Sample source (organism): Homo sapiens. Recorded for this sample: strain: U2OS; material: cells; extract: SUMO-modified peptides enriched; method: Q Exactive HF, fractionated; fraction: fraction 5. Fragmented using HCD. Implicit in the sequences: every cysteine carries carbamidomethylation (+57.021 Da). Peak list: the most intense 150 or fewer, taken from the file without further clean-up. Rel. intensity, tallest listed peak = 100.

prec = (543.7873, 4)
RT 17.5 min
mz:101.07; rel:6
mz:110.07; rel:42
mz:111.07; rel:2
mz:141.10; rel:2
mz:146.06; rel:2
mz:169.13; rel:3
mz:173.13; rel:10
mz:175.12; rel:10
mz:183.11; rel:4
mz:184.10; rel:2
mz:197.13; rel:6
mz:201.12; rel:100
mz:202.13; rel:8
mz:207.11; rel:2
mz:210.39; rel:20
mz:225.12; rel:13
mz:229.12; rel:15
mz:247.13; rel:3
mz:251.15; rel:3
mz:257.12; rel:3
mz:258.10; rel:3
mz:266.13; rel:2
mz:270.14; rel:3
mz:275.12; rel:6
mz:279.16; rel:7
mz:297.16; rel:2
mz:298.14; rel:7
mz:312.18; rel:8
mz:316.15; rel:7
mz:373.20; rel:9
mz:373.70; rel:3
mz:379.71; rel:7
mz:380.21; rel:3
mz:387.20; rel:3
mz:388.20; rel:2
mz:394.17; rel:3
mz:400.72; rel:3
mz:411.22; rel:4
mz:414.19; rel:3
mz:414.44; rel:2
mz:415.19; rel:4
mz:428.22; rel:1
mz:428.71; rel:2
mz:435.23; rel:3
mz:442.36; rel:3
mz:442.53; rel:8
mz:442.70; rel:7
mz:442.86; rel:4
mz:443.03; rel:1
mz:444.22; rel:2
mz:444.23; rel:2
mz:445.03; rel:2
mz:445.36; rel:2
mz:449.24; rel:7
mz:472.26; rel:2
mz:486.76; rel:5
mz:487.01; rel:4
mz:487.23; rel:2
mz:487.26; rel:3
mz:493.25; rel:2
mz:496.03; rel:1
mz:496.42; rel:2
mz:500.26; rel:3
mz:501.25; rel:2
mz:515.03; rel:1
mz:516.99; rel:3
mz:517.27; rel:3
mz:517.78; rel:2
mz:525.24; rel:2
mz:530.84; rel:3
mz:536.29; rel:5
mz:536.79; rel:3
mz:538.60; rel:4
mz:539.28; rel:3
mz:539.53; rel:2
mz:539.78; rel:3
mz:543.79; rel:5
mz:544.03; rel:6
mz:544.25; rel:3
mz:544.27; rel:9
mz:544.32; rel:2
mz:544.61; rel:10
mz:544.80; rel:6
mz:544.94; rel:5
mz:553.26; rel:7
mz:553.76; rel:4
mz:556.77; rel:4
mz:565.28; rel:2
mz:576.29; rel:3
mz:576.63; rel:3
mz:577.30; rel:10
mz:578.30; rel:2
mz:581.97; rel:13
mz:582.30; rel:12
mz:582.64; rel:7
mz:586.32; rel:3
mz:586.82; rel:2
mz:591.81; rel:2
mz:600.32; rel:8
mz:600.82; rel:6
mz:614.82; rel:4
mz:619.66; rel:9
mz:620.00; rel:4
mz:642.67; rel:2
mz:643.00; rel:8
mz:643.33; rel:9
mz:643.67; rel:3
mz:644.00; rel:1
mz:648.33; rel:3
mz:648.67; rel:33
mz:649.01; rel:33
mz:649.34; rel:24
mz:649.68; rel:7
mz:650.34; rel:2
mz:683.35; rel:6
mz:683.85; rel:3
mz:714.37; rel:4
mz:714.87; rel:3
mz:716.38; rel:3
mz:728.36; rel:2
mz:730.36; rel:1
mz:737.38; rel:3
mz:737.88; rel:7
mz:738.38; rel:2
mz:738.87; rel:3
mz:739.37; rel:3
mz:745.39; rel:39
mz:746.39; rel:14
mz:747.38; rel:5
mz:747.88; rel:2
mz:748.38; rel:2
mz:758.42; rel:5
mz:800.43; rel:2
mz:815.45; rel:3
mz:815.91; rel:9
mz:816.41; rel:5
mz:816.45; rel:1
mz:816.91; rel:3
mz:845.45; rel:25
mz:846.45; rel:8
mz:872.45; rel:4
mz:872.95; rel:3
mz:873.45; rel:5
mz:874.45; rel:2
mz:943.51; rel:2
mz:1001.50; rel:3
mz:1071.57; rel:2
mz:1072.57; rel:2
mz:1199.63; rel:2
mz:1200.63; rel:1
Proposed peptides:
1. DLSILHQHVQQQPAQHHR (99%)
Molecular formula: C93H146N34O27
Matched intensity: 64%
Source protein: Zinc finger protein 281 (ZNF281, Q9Y2X9)
Stretches of unproven order: none
Marked peaks:
| m/z | ion |
|---|---|
| 175.12 | y_1 |
| 312.18 | y_2 |
| 449.24 | y_3 |
| 225.12 | y_3++ |
| 577.30 | y_4 |
| 648.33 | y_5 |
| 745.39 | y_6 |
| 373.20 | y_6++ |
| 873.45 | y_7 |
| 1001.50 | y_8 |
| 501.25 | y_8++ |
| 565.28 | y_9++ |
| 614.82 | y_10++ |
| 683.35 | y_11++ |
| 747.38 | y_12++ |
| 815.91 | y_13++ |
| 872.45 | y_14++ |
| 581.97 | y_14+++ |
| 619.66 | y_15+++ |
| 648.67 | y_16+++ |
| 486.76 | y_16++++ |
| 515.03 | y_17++++ |
| 229.12 | b_2 |
| 316.15 | b_3 |
| 586.32 | b_10++ |
| 714.37 | b_12++ |
| 728.36 | y_6-NH3 |
| 428.71 | y_7-NH3++ |
| 556.77 | y_9-NH3++ |
| 738.87 | y_12-NH3++ |
| 298.14 | b_3-H2O |
| 411.22 | b_4-H2O |
| 201.12 | a_2 |
| 539.28 | precursor-H2O++++ |
| 539.53 | precursor-NH3++++ |
| 543.79 | precursor++++ |
| 247.13 | internal HH-CO |
| 251.15 | internal LH |
| 257.12 | internal QQ |
| 266.13 | internal HQ |
| 275.12 | internal HH |
| 297.16 | internal QPA |
| 101.07 | immonium Q |
| 110.07 | immonium H |
| 111.07 | immonium H iso1 |
| 202.13 | a_2 iso1 |
| 373.70 | y_6++ iso1 |
| 487.01 | y_16++++ iso1 |
| 487.26 | y_16++++ iso2 |
| 539.78 | precursor-NH3++++ iso1 |
| 544.03 | precursor++++ iso1 |
| 578.30 | y_4 iso1 |
| 582.30 | y_14+++ iso1 |
| 582.64 | y_14+++ iso2 |
| 586.82 | b_10++ iso1 |
| 620.00 | y_15+++ iso1 |
| 649.01 | y_16+++ iso1 |
| 649.34 | y_16+++ iso2 |
| 649.68 | y_16+++ iso3 |
| 683.85 | y_11++ iso1 |
| 714.87 | b_12++ iso1 |
| 739.37 | y_12-NH3++ iso1 |
| 746.39 | y_6 iso1 |
| 747.88 | y_12++ iso1 |
| 748.38 | y_12++ iso2 |
| 816.41 | y_13++ iso1 |
| 816.91 | y_13++ iso2 |
| 872.95 | y_14++ iso1 |
| 874.45 | y_7 iso1 |